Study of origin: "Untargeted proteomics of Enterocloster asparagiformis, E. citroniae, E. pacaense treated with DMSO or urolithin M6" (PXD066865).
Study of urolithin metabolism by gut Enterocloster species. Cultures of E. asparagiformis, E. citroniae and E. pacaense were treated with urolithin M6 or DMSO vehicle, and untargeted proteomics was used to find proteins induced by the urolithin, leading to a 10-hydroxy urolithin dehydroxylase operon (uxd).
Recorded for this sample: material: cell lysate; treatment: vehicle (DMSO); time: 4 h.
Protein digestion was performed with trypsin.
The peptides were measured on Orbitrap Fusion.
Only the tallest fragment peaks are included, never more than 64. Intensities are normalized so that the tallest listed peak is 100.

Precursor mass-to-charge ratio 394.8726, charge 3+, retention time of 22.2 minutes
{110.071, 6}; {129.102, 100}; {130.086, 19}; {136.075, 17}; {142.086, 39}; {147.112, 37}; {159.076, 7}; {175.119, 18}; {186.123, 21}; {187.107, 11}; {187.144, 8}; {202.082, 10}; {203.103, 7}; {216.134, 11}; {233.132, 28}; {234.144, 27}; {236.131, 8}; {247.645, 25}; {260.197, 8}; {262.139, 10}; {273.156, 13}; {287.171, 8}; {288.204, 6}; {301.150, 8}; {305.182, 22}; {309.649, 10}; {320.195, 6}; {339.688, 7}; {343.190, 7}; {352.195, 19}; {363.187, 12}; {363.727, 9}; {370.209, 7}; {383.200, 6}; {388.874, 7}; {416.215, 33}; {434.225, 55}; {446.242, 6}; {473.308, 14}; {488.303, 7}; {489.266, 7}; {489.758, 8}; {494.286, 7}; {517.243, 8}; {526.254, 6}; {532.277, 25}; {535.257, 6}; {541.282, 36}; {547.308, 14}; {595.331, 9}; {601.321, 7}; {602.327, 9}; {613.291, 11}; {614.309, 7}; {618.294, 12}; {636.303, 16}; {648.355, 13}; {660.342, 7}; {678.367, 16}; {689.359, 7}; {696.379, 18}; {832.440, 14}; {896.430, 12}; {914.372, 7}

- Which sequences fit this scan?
  TGKTM[Oxidation]TIEASK
Assignment confidence: confident

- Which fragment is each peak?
  129.102 y1-18, 130.086 y1-17, 147.112 y1, 159.076 b2, 186.123 GK internal, 216.134 y2-18, 234.144 y2, 287.171 b3, 305.182 y3, 309.649 b6-18^2, 370.209 b4-18, 416.215 y4-18, 434.225 y4, 517.243 b5-18, 532.277 y10-18^2, 535.257 b5, 541.282 y10^2, 547.308 y5, 618.294 b6-18, 636.303 b6, 648.355 y6, 832.440 y8-64

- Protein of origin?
  DNA-binding protein HU-beta (ABID13_002182, A0A3E2V3P2, Enterocloster citroniae), residues 65 to 75.

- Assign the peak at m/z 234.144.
  Ion: y2. m/z: 234.144. Corresponds to the last 2 residues (SK), charge 1+.

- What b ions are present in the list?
  b2, b3, b5 and b6.

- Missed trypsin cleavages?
  The number of missed sites is 1: after K3.